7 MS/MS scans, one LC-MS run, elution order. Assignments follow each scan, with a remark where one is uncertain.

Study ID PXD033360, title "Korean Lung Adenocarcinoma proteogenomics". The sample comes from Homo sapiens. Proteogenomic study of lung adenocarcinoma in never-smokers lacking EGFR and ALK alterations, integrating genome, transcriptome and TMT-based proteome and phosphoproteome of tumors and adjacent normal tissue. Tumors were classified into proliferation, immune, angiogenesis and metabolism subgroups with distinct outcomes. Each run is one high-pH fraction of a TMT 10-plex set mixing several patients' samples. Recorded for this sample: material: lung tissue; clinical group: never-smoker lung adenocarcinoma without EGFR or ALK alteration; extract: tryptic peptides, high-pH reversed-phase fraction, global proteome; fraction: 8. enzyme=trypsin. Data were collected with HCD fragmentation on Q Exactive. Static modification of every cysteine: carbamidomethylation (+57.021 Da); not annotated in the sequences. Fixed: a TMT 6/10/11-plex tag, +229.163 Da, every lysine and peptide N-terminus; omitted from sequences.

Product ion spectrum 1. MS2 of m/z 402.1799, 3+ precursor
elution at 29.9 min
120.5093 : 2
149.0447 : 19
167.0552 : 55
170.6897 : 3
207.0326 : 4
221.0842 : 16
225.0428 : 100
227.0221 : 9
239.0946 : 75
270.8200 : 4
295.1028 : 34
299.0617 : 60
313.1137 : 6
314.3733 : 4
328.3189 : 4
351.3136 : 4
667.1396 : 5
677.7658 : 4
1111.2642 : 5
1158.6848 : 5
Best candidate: unassigned

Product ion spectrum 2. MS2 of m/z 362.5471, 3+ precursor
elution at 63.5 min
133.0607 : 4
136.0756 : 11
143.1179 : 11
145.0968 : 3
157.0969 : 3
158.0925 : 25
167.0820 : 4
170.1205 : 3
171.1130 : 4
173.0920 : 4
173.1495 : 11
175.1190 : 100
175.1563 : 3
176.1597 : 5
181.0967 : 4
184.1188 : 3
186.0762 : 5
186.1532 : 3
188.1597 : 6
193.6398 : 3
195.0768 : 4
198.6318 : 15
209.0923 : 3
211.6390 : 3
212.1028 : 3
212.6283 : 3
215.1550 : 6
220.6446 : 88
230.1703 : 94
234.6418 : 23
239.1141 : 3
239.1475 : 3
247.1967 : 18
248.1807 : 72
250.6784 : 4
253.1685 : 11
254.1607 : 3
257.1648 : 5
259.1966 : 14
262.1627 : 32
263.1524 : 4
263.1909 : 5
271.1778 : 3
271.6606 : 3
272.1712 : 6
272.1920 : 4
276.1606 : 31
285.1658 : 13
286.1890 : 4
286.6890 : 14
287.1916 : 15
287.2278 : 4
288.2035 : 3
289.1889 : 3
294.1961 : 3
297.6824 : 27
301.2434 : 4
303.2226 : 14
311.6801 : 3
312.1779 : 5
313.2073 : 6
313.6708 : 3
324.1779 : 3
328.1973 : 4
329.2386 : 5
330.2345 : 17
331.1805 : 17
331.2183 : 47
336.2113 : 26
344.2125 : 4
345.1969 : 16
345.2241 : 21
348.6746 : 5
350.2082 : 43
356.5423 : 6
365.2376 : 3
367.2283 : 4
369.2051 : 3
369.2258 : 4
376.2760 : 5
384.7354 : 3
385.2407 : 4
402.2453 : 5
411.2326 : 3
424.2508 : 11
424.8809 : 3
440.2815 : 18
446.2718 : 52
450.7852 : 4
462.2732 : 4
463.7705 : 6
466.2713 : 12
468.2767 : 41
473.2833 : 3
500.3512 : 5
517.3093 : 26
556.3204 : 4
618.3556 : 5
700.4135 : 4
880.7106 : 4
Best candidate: THTATGIR
Assignment confidence: 99%
Calculated monoisotopic mass: 1084.6192 Da
Cleavages seen: 7 of 7
Organism: Homo sapiens
Fragment ions:
ion	m/z
y1-NH3	158.0925
y1	175.1190
intact tag	230.1703
b2++	234.6418
y2-NH3	271.1778
b3-H2O++	276.1606
b3++	285.1658
y2	288.2035
a1	303.2226
b4-H2O++	311.6801
y3-NH3	328.1973
b1	331.2183
y3	345.2241
prec-H2O+++	356.5423
y7-H2O++	369.2051
a2	440.2815
y4	446.2718
b2	468.2767
y5	517.3093
y6	618.3556

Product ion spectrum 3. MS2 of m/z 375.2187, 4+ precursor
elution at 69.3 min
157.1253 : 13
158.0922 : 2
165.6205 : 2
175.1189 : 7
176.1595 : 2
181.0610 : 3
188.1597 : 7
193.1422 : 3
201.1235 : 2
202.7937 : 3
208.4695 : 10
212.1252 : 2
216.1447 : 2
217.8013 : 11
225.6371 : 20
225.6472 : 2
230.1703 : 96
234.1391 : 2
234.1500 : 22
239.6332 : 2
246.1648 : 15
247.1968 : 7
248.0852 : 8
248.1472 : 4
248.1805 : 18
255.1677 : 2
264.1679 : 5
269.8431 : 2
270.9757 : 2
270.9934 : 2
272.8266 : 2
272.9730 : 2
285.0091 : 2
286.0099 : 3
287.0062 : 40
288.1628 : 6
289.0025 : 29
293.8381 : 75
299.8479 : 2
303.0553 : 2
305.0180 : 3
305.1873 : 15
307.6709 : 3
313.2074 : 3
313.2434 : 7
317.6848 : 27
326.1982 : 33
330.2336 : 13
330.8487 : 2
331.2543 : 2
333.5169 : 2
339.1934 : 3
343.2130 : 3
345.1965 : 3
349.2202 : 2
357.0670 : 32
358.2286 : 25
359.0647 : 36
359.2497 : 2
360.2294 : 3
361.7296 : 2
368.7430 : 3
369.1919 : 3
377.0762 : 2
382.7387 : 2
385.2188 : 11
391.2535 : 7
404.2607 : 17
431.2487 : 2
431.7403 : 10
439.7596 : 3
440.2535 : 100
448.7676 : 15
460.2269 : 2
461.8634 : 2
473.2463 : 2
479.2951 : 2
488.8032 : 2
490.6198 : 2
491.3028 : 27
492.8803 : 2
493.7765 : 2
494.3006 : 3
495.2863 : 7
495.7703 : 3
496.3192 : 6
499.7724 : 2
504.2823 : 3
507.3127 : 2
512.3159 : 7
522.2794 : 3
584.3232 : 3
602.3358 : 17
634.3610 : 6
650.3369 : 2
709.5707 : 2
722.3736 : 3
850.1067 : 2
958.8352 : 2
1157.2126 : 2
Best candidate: QHRLDQDK
Assignment confidence: 75%
Fragment ions:
ion	m/z
b3+++	217.8013
intact tag	230.1703
b2-NH3++	239.6332
b2++	248.1472
b5+++	293.8381
b3-NH3++	317.6848
b3++	326.1982
a1	330.2336
b1	358.2286
y1-NH3	359.2497
b4++	382.7387
int RLD	385.2188
b5-H2O++	431.2487
b5-NH3++	431.7403
b5++	440.2535
y2	491.3028
y6-NH3++	493.7765
b2	495.2863
b6-NH3++	495.7703
b6++	504.2823
int HRLD	522.2794
y3-NH3	602.3358
b3-NH3	634.3610

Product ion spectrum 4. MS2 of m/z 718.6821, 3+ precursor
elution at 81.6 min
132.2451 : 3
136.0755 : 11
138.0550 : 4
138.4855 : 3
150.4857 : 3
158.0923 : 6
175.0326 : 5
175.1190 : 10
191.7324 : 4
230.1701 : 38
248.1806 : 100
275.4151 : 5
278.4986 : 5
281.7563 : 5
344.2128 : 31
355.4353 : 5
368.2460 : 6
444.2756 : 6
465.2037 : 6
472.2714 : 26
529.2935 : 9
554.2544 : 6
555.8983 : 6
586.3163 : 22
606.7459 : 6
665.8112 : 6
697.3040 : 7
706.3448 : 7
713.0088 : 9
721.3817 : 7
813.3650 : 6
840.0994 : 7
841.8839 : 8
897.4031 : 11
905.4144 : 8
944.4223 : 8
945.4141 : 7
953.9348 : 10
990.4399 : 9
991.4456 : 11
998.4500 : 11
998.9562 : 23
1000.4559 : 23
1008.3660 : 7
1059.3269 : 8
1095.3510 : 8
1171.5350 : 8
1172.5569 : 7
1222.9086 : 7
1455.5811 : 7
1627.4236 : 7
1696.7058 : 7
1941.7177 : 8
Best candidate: none found

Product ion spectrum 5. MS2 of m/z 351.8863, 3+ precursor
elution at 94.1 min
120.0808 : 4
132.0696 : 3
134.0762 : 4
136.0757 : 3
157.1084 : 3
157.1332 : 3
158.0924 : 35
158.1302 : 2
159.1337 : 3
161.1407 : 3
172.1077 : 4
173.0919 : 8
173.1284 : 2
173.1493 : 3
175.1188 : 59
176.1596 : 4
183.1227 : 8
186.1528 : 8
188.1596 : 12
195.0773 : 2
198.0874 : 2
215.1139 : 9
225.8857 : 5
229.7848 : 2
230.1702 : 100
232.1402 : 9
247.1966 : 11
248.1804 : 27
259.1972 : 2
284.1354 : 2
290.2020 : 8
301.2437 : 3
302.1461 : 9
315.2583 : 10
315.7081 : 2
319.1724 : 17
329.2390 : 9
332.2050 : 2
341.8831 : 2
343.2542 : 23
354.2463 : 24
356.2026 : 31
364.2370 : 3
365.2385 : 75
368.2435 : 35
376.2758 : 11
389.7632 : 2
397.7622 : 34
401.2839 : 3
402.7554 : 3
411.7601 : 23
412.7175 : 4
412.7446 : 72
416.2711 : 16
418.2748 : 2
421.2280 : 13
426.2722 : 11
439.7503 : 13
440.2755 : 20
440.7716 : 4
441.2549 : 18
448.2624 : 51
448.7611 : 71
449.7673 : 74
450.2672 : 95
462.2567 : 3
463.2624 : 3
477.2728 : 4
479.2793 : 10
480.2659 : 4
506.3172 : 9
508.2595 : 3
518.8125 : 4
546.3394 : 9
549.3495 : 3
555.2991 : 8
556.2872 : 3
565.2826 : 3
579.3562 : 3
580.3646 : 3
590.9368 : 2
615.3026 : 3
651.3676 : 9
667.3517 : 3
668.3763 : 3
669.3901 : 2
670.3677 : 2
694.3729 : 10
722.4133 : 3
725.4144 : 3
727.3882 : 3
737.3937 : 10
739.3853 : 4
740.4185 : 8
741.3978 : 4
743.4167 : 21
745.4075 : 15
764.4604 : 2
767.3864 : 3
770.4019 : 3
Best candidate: VLRHSGR
Assignment confidence: 30%
Fragment ions:
ion	m/z
y1-H2O	157.1084
y1-NH3	158.0924
y1	175.1188
y2-NH3	215.1139
intact tag	230.1702
y2	232.1402
a1	301.2437
y3-NH3	302.1461
y3	319.1724
b1	329.2390
b4++	368.2435
b5-H2O++	402.7554
b5++	411.7601
b6++	440.2755
y6	725.4144

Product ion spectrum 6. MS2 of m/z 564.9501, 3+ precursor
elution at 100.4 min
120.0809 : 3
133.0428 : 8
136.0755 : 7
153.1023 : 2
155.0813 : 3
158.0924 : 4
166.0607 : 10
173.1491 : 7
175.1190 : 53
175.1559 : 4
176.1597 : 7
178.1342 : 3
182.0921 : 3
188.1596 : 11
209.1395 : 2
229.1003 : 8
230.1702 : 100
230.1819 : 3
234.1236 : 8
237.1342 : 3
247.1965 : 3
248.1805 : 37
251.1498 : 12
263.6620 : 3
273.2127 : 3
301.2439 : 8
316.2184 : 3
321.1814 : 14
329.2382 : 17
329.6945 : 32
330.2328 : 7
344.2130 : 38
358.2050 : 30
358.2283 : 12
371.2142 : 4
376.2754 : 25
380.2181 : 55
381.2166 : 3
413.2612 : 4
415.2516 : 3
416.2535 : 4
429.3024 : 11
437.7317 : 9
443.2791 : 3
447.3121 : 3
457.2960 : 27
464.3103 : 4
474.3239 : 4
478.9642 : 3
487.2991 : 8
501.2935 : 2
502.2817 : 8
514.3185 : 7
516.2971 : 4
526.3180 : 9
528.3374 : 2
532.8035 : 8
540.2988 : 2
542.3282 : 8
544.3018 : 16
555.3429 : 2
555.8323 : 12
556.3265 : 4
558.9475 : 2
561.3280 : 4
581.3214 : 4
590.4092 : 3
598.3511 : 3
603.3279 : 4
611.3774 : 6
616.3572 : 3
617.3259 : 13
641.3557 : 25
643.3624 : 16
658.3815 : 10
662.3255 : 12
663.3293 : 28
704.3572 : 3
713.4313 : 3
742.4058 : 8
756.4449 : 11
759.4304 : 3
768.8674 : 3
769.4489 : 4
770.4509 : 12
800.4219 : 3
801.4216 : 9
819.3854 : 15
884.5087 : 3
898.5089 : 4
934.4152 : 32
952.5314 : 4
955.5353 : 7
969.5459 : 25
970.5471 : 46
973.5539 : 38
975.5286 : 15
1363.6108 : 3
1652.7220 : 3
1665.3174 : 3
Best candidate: NLCSDDTPMVRR
Assignment confidence: 99%
Calculated monoisotopic mass: 1691.8286 Da
Cleavages seen: 9 of 11
Organism: Homo sapiens
Fragment ions:
ion	m/z
immonium C(cam)	133.0428
y1-NH3	158.0924
y1	175.1190
intact tag	230.1702
a1	316.2184
y5-NH3++	321.1814
y5++	329.6945
b1	344.2130
y6-H2O++	371.2142
y6++	380.2181
y3-NH3	413.2612
a2	429.3024
y7++	437.7317
b2	457.2960
y4-NH3	544.3018
prec-H2O+++	558.9475
y4	561.3280
b3	617.3259
y5-NH3	641.3557
y5	658.3815
b4	704.3572
y6-NH3	742.4058
y6	759.4304
b5	819.3854
b6	934.4152
Probable co-eluting peptide: VNAELQAR (2+), giving b2 443.2791, y4 487.2991, b3 514.3185, b4 643.3624, b5 756.4449, y7 801.4216, b6 884.5087, b7 955.5353

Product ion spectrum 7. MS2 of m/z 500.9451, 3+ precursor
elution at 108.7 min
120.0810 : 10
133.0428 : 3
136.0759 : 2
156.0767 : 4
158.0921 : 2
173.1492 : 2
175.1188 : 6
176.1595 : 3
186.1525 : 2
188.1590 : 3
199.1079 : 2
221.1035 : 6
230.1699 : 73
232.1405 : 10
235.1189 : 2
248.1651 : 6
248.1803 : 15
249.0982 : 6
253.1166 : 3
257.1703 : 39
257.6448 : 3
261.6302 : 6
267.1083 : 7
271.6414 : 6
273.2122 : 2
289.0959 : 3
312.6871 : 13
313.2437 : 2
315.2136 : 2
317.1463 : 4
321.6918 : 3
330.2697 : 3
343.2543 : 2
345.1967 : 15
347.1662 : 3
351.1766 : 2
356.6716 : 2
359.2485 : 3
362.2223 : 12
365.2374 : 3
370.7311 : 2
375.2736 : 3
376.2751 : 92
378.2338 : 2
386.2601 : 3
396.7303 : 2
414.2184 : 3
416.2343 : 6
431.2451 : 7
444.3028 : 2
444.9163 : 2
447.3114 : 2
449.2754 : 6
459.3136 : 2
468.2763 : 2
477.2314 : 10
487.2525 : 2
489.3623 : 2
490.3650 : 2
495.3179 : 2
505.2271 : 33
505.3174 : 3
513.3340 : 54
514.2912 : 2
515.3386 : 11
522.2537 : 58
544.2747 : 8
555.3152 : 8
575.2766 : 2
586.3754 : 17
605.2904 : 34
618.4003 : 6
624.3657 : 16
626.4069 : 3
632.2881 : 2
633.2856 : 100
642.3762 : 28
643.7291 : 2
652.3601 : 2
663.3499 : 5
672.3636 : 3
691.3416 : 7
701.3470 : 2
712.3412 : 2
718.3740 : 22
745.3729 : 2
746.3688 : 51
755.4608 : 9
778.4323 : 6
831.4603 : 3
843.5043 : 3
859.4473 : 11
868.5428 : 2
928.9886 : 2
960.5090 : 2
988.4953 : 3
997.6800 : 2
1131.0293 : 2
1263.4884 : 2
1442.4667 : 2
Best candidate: DCQLLEHK
Assignment confidence: 99%
Calculated monoisotopic mass: 1499.8172 Da
Cleavages seen: 7 of 7
Fragment ions:
ion	m/z
immonium C(cam)	133.0428
intact tag	230.1699
int EH-H2O	249.0982
y2++	257.1703
int EH	267.1083
int CQ	289.0959
y3-H2O++	312.6871
y3++	321.6918
b1	345.1967
y1-NH3	359.2485
y1	376.2751
y4++	378.2338
a2	477.2314
b2	505.2271
y2	513.3340
a3	605.2904
y3-H2O	624.3657
b3	633.2856
y3	642.3762
a4	718.3740
b4	746.3688
y4	755.4608
a5	831.4603
b5	859.4473
y5	868.5428
b6	988.4953